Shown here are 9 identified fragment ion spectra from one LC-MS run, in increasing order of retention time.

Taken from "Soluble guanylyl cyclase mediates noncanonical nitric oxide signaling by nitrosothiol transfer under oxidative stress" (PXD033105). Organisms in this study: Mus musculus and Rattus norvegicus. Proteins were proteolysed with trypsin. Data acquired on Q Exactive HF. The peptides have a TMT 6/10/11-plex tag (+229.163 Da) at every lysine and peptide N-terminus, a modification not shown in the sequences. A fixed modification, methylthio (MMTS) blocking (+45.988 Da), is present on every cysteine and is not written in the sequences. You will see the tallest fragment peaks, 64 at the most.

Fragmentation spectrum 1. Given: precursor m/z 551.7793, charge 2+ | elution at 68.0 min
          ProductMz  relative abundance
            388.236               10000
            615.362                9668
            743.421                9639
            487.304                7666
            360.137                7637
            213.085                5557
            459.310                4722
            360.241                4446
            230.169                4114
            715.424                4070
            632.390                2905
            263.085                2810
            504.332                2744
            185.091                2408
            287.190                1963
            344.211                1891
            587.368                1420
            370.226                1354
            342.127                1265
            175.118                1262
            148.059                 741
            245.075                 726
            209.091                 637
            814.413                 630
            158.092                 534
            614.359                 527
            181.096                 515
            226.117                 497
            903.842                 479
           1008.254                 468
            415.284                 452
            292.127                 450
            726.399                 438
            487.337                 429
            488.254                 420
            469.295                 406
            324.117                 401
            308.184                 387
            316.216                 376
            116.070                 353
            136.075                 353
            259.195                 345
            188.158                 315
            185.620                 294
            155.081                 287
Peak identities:
148.059  y1
185.091  int PD-CO
213.085  int PD
226.117  int QP
230.169  tag ion
245.075  y2-H2O
259.195  a1
263.085  y2
287.190  b1
342.127  y3-H2O
360.137  y3
360.241  a2
370.226  b2-H2O
388.236  b2
459.310  a3
469.295  b3-H2O
487.304  b3
587.368  a4
615.362  b4
715.424  a5
726.399  b5-NH3
743.421  b5
Likeliest peptide: GTVQQPDE (99%)
Order taken from the database: none

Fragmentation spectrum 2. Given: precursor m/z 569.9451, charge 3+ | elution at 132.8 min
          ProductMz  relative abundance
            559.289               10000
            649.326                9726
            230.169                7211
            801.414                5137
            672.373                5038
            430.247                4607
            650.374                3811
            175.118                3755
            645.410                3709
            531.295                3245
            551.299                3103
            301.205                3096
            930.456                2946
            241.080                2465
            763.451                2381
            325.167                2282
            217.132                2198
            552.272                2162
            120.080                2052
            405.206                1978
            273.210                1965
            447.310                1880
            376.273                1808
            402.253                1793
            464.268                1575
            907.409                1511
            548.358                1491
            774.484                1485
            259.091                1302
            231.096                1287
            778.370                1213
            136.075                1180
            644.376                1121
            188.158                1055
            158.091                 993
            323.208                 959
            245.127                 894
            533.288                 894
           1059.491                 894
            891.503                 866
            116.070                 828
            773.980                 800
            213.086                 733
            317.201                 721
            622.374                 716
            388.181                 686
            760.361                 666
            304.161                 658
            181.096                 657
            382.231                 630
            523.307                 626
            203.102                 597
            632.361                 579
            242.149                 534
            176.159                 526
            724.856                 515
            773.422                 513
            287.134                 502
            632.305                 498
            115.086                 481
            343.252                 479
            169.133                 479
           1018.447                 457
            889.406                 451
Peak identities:
120.080  immonium F
158.091  y1-NH3
175.118  y1
203.102  int TE-CO
213.086  int TE-H2O
217.132  int PF-CO
230.169  tag ion
231.096  int TE
241.080  int EE-H2O
245.127  int PF
259.091  int EE
273.210  a1
287.134  y2-NH3
301.205  b1
304.161  y2
325.167  y5++
388.181  y3-NH3
402.253  a2
405.206  y3
430.247  b2
531.295  a3
552.272  y4
559.289  b3
632.305  y5-NH3
644.376  a4
649.326  y5
672.373  b4
760.361  y6-H2O
773.422  a5
778.370  y6
801.414  b5
889.406  y7-H2O
907.409  y7
930.456  b6
1018.447  y8-H2O
1059.491  b7
Likeliest peptide: AEELEEEPFTER (99%)
Order taken from the database: none

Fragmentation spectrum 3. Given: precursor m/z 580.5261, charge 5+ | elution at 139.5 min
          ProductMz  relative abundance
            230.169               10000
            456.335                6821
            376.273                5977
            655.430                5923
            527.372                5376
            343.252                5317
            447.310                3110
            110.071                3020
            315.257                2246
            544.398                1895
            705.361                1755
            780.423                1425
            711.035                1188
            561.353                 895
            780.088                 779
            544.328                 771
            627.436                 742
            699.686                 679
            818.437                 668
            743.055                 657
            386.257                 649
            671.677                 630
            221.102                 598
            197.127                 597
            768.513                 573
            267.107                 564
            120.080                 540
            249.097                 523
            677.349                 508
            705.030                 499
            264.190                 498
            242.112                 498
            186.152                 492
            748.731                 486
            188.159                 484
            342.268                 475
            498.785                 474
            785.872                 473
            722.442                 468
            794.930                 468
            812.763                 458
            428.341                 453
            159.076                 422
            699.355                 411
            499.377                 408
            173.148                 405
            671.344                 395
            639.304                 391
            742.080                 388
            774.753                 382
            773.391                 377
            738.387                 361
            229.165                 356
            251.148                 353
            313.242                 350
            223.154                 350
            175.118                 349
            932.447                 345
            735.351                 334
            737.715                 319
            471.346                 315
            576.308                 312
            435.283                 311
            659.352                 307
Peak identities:
110.071  immonium H
159.076  int TG
223.154  int HL-CO
230.169  tag ion
249.097  int EH-H2O
251.148  int HL
267.107  int EH
315.257  a1
343.252  b1
376.273  y1
428.341  a2
447.310  y2
456.335  b2
471.346  int LK
499.377  a3
527.372  b3
544.328  y3-NH3
561.353  y3
627.436  a4
655.430  b4
659.352  y4-NH3
677.349  y14+++
711.035  y15+++
738.387  y9-NH3++
748.731  y16+++
768.513  b5
773.391  y5-NH3
780.088  b17+++
780.423  b17+++ isotope
794.930  y10-NH3++
Likeliest peptide: ILAQITGTEHLKESENDNAK (90%)
Order taken from the database: G7-D17

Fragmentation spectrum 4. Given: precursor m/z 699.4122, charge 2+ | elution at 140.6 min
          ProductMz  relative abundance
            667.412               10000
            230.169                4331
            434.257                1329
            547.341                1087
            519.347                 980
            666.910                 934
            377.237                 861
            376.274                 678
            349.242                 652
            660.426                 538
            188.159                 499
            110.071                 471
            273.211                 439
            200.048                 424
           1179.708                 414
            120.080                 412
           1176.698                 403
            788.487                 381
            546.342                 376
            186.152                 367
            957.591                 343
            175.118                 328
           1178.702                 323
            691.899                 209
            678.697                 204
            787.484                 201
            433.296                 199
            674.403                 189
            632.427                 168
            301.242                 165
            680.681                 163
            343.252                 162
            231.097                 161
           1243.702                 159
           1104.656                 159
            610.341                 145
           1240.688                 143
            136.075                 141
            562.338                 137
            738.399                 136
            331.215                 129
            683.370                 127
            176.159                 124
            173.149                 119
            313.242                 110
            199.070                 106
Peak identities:
120.080  immonium F
230.169  tag ion
349.242  a1
376.274  y1
377.237  b1
434.257  b2
519.347  a3
546.342  y3-CH4SO
547.341  b3
610.341  y3
632.427  a4
660.426  b4
667.412  precursor-CH4SO++
674.403  y4-CH4SO
738.399  y4
787.484  y5-CH4SO
788.487  b5
957.591  y7-CH4SO
Likeliest peptide: FGLIQSM(ox)K (99%)
Order taken from the database: S6-M7

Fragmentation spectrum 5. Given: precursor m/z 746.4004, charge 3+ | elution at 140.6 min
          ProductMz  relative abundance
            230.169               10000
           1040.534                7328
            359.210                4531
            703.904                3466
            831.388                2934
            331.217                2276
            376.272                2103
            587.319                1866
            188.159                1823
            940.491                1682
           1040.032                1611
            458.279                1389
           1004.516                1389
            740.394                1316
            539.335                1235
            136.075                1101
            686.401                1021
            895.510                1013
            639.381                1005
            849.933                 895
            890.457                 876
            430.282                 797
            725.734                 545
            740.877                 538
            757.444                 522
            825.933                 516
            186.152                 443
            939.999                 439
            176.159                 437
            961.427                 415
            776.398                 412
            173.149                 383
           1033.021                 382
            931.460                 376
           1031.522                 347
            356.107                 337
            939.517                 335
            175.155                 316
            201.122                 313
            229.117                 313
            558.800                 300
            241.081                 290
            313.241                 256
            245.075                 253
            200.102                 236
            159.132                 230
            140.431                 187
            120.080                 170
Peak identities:
120.080  immonium F
136.075  immonium Y
201.122  int VE-CO
229.117  int VE
230.169  tag ion
245.075  int ED
331.217  a1
359.210  b1
376.272  y1
430.282  a2
458.279  b2
539.335  y2
587.319  b3
639.381  y6++
686.401  y3
703.904  y7++
740.394  precursor-H2O+++
740.877  b8++
757.444  y4
776.398  b9++
825.933  y9++
831.388  b5
849.933  b10++
890.457  y10++
931.460  b11++
939.999  y11++
Likeliest peptide: EVEEDEYKAFYK (99%)
Order taken from the database: E4-D5, Y7-K8

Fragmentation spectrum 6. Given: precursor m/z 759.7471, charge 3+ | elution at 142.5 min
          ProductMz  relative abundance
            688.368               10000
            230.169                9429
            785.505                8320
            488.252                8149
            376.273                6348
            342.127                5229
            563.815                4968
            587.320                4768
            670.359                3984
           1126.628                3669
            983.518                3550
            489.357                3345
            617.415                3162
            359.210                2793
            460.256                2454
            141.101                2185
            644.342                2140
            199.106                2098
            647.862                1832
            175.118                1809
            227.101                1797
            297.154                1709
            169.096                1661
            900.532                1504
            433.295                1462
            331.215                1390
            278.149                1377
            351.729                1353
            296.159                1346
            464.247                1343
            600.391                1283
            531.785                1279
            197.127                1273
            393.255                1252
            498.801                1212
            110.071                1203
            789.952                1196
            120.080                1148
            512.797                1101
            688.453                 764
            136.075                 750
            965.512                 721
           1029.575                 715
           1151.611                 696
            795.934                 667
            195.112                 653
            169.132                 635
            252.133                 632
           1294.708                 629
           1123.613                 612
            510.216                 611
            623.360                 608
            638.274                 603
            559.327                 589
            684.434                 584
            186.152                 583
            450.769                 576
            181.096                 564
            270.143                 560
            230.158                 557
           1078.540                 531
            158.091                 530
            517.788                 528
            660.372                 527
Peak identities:
141.101  int PA-CO
169.096  int PA
181.096  int TP-H2O
195.112  int PP
199.106  int TP
227.101  int PE
230.169  tag ion
252.133  int TPA-H2O
270.143  int TPA
278.149  int TPP-H2O
296.159  int TPP
297.154  int PAQ
331.215  a1
342.127  int PED
359.210  b1
376.273  y1
393.255  y5++
450.769  y6++
460.256  a2
464.247  int PPTPA
488.252  b2
489.357  y2
510.216  int PAPED
559.327  a3
563.815  y8++
587.320  b3
600.391  y3-NH3
617.415  y3
638.274  int PEDPAQ
647.862  y10++
660.372  a4
670.359  b4-H2O
688.368  b4
688.453  y4
785.505  y5
900.532  y6
965.512  b7-H2O
983.518  b7
1029.575  y7
1123.613  a9
1126.628  y8
1151.611  b9
1294.708  y10
Likeliest peptide: EEVTPPTPAPEDPAQLK (99%)
Order taken from the database: P5-T7, P8-A9

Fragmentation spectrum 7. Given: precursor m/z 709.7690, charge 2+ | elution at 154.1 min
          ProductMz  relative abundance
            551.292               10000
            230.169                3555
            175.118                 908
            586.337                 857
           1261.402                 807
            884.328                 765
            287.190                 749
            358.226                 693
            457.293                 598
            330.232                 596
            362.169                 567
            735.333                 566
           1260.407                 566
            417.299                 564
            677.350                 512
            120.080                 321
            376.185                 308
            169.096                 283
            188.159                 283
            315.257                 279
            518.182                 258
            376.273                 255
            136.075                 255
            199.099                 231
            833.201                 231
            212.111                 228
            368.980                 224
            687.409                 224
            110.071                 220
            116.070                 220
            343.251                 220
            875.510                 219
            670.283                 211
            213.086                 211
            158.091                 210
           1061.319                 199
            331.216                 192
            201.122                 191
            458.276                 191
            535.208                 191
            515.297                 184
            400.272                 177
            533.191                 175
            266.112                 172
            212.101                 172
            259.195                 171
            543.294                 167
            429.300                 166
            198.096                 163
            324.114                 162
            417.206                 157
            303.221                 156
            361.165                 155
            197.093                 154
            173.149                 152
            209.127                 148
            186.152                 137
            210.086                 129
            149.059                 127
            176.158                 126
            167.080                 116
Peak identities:
158.091  y1-NH3
175.118  y1
230.169  tag ion
259.195  a1
287.190  b1
324.114  y2
330.232  a2
358.226  b2
429.300  a3
457.293  b3
518.182  y4-NH3
535.208  y4
586.337  b4
735.333  b5
833.201  y6
884.328  b6
1061.319  y8
Likeliest peptide: GAVECCPNCR (99%)
Order taken from the database: P7-N8

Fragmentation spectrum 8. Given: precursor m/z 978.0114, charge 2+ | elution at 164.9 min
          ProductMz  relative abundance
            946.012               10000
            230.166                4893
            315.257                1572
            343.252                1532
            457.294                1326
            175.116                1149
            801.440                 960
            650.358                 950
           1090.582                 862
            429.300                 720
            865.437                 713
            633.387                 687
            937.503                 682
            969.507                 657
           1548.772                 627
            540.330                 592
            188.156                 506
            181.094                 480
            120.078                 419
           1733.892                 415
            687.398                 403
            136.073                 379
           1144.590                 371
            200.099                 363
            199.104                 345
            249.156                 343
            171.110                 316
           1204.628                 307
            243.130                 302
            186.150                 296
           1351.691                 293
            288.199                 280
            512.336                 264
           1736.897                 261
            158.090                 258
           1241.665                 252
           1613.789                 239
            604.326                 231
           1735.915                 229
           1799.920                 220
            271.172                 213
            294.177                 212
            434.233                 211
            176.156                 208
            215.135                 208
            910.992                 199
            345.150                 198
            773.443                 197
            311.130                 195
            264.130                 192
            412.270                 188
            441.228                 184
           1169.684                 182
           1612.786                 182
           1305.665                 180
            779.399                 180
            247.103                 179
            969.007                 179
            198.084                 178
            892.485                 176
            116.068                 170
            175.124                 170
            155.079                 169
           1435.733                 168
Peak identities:
120.078  immonium F
136.073  immonium Y
158.090  y1-NH3
175.116  y1
271.172  y2-NH3
288.199  y2
315.257  a1
343.252  b1
429.300  a2
434.233  y3-NH3
441.228  int PTLE
457.294  b2
540.330  b3-CH4SO
604.326  b3
650.358  y5
687.398  b4-CH4SO
779.399  y6
801.440  b5-CH4SO
865.437  b5
892.485  y7
946.012  precursor-CH4SO++
969.007  precursor-H2O++
969.507  precursor-NH3++
1090.582  y9
1204.628  y10
1241.665  b9-CH4SO
1305.665  b9
1351.691  y11
1548.772  y13-CH4SO
1612.786  y13
1613.789  y13 isotope
Likeliest peptide: INM(ox)FNPTLEAQYIR (99%)
Order taken from the database: P6-T7, A10-Y12

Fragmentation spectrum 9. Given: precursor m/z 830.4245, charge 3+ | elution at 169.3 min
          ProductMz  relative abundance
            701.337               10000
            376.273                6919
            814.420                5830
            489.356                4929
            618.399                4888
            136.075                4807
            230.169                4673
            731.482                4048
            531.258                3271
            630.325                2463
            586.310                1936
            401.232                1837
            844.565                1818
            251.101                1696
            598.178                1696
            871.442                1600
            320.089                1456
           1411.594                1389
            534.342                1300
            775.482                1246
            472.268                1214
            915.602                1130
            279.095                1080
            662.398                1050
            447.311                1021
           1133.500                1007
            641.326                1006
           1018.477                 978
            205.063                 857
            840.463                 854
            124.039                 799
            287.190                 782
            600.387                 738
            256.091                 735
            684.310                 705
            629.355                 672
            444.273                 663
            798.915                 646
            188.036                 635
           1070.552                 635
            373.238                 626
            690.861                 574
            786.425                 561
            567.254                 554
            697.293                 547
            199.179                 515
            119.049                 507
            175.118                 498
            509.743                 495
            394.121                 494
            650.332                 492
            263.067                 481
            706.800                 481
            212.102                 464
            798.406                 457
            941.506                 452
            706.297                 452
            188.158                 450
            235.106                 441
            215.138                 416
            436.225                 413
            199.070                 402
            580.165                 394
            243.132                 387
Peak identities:
136.075  immonium Y
205.063  int GM(ox)
215.138  int LE-CO
230.169  tag ion
235.106  int YA
243.132  int LE
251.101  int DY-CO
263.067  int M(ox)D
279.095  int DY
287.190  b1
320.089  int GM(ox)D
373.238  a2
376.273  y1
394.121  int DYD
401.232  b2
444.273  a3
472.268  b3
489.356  y2
586.310  b4
600.387  y3-H2O
618.399  y3
684.310  b5-NH3
701.337  b5
731.482  y4
786.425  a6
814.420  b6
844.565  y5
871.442  b7
915.602  y6
1018.477  b8
1133.500  b9
1411.594  b11
Likeliest peptide: GNANDIGM(ox)DYDYALLELK (99%)
Order taken from the database: Y10-D11